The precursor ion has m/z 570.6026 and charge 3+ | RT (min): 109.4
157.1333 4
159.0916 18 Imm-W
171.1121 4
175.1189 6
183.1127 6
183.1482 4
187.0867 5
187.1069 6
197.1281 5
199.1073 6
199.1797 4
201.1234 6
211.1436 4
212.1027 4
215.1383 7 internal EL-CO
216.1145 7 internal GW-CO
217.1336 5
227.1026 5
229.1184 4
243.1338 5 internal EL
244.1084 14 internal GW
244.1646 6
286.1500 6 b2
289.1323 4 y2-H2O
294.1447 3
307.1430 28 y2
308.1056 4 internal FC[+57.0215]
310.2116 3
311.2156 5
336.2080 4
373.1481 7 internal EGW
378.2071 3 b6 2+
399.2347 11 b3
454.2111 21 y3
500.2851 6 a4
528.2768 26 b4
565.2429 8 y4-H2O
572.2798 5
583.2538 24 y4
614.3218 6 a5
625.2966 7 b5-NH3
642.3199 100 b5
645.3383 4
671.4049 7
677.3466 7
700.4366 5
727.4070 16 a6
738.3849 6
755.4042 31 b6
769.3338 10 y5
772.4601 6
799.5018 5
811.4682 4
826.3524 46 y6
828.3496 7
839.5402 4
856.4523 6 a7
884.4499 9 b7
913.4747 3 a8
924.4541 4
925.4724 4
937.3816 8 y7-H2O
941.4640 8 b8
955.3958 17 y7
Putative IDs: {"RELENLEGWEFC[+57.0215]K": "99%"}
Mods: carbamidomethylation on C12
Calculated monoisotopic mass: 1708.7879 Da
Precursor mass error: -1.1 ppm
Backbone bonds with an ion: 10 of 12
Protein match: Putative pterin-4-alpha-carbinolamine dehydratase (aq_049, O66462)
Residues: 12-24
Species: Aquifex aeolicus
Measured neutral mass: 1708.786 Da
Order taken from the database: R1-E2, C12-K13

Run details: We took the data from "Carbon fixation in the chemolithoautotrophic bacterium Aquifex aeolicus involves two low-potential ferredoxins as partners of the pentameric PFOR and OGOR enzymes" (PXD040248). Material from Aquifex aeolicus was analysed. Recorded for this sample: strain: VF5; material: cells; medium: SME mineral medium with thiosulfate under H2/CO2; time: late exponential phase; extract: total protein extract (5% SDS), S-Trap digestion. Proteolysis: trypsin. Instrument used: Q Exactive. Fragmentation used: HCD.